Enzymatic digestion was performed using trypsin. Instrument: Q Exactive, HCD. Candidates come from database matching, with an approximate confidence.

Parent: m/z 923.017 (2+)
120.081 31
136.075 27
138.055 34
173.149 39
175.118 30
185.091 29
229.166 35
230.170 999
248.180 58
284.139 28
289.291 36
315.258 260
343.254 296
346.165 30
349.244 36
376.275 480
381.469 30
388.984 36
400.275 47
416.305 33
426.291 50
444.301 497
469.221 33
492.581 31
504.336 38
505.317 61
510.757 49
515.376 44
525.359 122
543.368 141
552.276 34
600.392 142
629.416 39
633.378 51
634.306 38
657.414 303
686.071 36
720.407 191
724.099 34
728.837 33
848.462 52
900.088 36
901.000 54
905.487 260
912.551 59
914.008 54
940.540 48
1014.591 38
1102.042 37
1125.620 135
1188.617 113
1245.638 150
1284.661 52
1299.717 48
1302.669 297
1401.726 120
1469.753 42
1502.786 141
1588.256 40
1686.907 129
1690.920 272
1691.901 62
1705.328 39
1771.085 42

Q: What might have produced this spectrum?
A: [+229.1629]-LTVGGPWGQSQEK[+229.1629] - 99%

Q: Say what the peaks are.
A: 376.275 = y1 +K[+229.1629], 505.317 = y2 +E, 633.378 = y3 +Q, 720.407 = y4 +S, 848.462 = y5 +Q, 905.487 = y6 +G, 1188.617 = y8 +PW, 1245.638 = y9 +G, 1302.669 = y10 +G, 1401.726 = y11 +V, 1502.786 = y12 +T, 343.254 = b1 +[+229.1629]-L, 444.301 = b2 +T, 543.368 = b3 +V, 600.392 = b4 +G, 657.414 = b5 +G, 940.540 = b7 +PW, 1125.620 = b9 +GQ, 1469.753 = b12 +SQE, 1284.661 = y10-18, 426.291 = b2-18, 525.359 = b3-18, 315.258 = a1, 416.305 = a2, 515.376 = a3, 629.416 = a5, 912.551 = a7, 914.008 = parent-18^2+, 284.139 = int. PW, 469.221 = int. PWGQ, 230.170 = cleaved tag

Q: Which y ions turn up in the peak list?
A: y1, y2, y3, y4, y5, y6, y8, y9, y10, y11 and y12.